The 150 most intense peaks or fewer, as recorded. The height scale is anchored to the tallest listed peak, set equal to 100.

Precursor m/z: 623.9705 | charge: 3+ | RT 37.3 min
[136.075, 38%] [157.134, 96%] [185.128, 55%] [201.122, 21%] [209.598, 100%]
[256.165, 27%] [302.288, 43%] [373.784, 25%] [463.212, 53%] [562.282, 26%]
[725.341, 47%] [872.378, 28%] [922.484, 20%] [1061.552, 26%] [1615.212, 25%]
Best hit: ALAESGADVAIM(+15.99)YVSNDK
Confidence in the match: very likely
Modified residues: oxidation on M12
Monoisotopic mass: 1868.8826 Da
Bonds covered: 6 of 17
Source protein: NAD(P)-binding protein (G6F51_005298, A0A9P6XKY4)
Location: 33-50
Protein's organism: Rhizopus oryzae
Precursor neutral mass: 1868.890 Da
Residues the ladder does not order: A1-L2, E4-I11, S15-K18
Identified fragments: 136.075: imm(Y) | 157.134: a_2 | 185.128: b_2 | 256.165: b_3 | 463.212: y_4 | 562.282: y_5 | 725.341: y_6 | 872.378: y_7

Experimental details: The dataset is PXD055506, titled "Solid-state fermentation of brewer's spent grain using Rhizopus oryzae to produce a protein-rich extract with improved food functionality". The study covers Hordeum vulgare and Rhizopus arrhizus. Brewer's spent grain, a brewing side stream, was fermented in solid state with the edible fungus Rhizopus oryzae to make a protein-rich extract for food use. Proteomics characterised the protein composition of raw and fermented spent grain and of protein extracts made from fermented and non-fermented grain, including different fermentation times. Sample details: treatment: solid-state fermentation with Rhizopus oryzae; material: brewer's spent grain. For digestion, trypsin was used. MS instrument: Q Exactive HF | fragmentation: HCD.